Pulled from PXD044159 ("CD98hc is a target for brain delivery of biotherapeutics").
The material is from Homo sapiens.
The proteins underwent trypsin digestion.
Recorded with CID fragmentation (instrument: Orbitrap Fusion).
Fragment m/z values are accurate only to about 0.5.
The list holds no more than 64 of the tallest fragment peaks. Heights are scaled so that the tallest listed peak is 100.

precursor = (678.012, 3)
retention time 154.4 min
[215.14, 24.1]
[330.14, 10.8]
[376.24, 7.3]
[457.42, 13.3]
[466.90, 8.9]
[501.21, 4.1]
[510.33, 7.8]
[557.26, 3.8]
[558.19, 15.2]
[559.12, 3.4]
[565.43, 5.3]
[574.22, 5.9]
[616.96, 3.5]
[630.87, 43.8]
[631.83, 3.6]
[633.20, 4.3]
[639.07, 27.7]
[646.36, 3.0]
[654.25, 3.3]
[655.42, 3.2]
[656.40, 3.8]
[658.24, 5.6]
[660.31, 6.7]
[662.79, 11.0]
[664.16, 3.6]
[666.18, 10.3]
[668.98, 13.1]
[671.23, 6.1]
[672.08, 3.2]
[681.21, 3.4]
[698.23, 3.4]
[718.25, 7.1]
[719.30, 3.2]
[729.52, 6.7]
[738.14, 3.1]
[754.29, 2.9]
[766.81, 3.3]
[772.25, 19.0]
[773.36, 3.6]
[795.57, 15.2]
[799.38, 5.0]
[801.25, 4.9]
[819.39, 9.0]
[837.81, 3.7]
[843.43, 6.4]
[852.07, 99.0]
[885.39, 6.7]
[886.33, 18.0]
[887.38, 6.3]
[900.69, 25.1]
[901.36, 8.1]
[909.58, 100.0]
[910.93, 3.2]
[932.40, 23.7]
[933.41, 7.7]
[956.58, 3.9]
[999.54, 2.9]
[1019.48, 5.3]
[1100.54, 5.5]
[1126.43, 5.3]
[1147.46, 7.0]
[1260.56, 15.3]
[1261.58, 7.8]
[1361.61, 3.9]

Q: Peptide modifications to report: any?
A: Yes, it has a TMT 6/10/11-plex tag on the N-terminus and carbamidomethylation on C2.

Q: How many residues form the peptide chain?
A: The peptide has 17 residues.

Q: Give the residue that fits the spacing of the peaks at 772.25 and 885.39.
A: Gap of 113.14 observed, consistent with residue mass 113.08 for leucine or isoleucine (L/I).

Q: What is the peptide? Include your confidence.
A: (tmt)-AC(cam)ADATLSQITNNIDPV
Assignment confidence: 99%

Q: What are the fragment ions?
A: y2 (215.14), y3 (330.14), y5 (557.26), y6 (671.23), y7 (772.25), y8 (885.39), y10 (1100.54), b5 (718.25), b6 (819.39), b7 (932.40), b7^2+ (466.90), b8 (1019.48), b8^2+ (510.33), b9 (1147.46), b9^2+ (574.22), b10 (1260.56), b10^2+ (630.87), b11 (1361.61), b11^2+ (681.21), b13^2+ (795.57), b14^2+ (852.07), b15^2+ (909.58), y6-17 (654.25), y7-18 (754.29), b6-18 (801.25), b8-18^2+ (501.21), y6 isotope (672.08), b5 isotope (719.30), y7 isotope (773.36), b7 isotope (933.41), b10 isotope (1261.58)

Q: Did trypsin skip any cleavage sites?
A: Count: 0.

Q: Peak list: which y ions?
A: y2, y3, y5, y6, y7, y8 and y10.

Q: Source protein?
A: Guanine nucleotide-binding protein G(I)/G(S)/G(T) subunit beta-1 (GNB1, P62873), residues 24 to 40.

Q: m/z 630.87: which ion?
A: m/z: 630.87 | Ion: b10^2+ | Description: the first 10 residues (ACADATLSQI), charge 2+